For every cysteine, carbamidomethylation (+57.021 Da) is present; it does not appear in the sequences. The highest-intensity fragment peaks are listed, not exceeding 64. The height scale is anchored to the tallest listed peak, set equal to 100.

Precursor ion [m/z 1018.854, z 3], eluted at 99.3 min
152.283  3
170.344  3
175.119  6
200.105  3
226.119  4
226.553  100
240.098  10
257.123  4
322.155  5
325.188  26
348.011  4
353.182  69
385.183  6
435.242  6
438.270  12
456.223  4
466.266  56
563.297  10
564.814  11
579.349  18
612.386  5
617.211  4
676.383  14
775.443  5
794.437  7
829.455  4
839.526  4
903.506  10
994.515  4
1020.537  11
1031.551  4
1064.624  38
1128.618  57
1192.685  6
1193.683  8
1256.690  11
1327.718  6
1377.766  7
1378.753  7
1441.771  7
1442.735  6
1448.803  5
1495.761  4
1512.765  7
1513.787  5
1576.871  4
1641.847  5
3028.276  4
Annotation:
| m/z | ion |
|---|---|
| 353.182 | b3 |
| 1128.618 | y9 |
| 466.266 | b4 |
| 1064.624 | y9-CH4SO |
| 325.188 | a3 |
| 579.349 | b5 |
| 676.383 | y5 |
| 438.270 | a4 |
| 1256.690 | y10 |
| 564.814 | y9++ |
| 903.506 | y7 |
| 563.297 | y4 |
| 240.098 | b2 |
| 1193.683 | y10-CH4SO 13C |
| 1377.766 | y12-CH4SO |
| 1441.771 | y12 |
| 794.437 | b7 |
| 1327.718 | y11 |
| 385.183 | AQAN internal |
| 175.119 | y1 |
| 1192.685 | y10-CH4SO |
| 435.242 | y3 |
| 322.155 | y2 |
| 612.386 | y5-CH4SO |
| 1448.803 | y13-CH4SO |
| 775.443 | y6 |
| 994.515 | b9-H2O |
| 1495.761 | y13-NH3 |
| 226.119 | QP internal |
| 257.123 | QQ internal |
| 200.105 | AQ internal |
Sequences that fit: {"[Gln->pyro-Glu]-QQILLQSSMSMLAQANAQPQQVLQLM[Oxidation]R": 0.99}
Modifications: cyclisation to pyroglutamate on the N-terminus and oxidation on M26
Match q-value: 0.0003
From protein: Flagellin (Ferpe_1849, H9UEF6)
Protein's organism: Fervidobacterium pennivorans
Measured neutral mass: 3053.540 Da

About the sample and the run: Sampled organism(s): Fervidobacterium pennivorans DSM 9078. Experimental condition: strain: DSM 9078; genome: CP003260. Enzyme used for proteolysis: trypsin. Mass spectrometer: Orbitrap Exploris 480.